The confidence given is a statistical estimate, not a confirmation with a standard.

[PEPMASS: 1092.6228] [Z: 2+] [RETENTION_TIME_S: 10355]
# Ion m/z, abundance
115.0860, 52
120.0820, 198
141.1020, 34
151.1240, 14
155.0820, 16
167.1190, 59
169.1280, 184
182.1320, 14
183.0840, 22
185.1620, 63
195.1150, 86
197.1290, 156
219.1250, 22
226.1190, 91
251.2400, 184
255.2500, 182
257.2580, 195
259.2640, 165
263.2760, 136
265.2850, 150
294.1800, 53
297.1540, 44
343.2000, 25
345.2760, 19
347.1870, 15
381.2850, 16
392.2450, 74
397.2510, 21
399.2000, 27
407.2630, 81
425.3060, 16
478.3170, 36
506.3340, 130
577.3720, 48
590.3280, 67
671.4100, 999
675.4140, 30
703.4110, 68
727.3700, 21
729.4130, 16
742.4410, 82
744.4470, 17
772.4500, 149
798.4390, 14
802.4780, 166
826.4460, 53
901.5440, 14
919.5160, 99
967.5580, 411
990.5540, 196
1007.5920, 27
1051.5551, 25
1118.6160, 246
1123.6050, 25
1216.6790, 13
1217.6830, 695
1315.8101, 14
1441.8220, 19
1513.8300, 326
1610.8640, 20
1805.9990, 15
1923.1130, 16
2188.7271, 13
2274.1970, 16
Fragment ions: 120.0820: F immonium, 197.1290: internal VP, 226.1190: internal PQ, 294.1800: internal PPV, 297.1540: internal PQA, 392.2450: b1, 407.2630: internal PPVL, 506.3340: internal PPVLV, 590.3280: internal PQAPPV, 671.4100: y6, 742.4410: y7, 772.4500: b5, 919.5160: b6, 967.5580: y9, 990.5540: b7, 1118.6160: b8, 1217.6830: b9, 1513.8300: b12
Sequence: (tmtpro)-SPPSVFAQVPQAPPVLVF (confidence 0.99)
Mods: a TMTpro tag on the N-terminus
Formula: C99[13C]7H163N21[15N]2O26
Theoretical neutral mass: 2183.2315 Da
Intensity explained: 63%
Cleavages seen: 8 of 17
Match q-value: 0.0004
Protein: Aspartate aminotransferase (Got1, G3GZZ0)
Location: 2-19
Species: Cricetulus griseus
Specificity: one end was not made by the enzyme
Residues whose order the peaks leave open: P2-V5, P10-Q11, P13-F18

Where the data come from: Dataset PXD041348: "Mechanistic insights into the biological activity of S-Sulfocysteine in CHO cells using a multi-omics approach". Organism of origin: Cricetulus griseus. Sample conditions: run type: fraction series; strain: CHO-K1 GS; material: cells; extract: tryptic peptides, high pH reversed-phase fraction; fraction: fraction 4. Proteolysis was carried out with trypsin. MS/MS acquired on timsTOF Pro.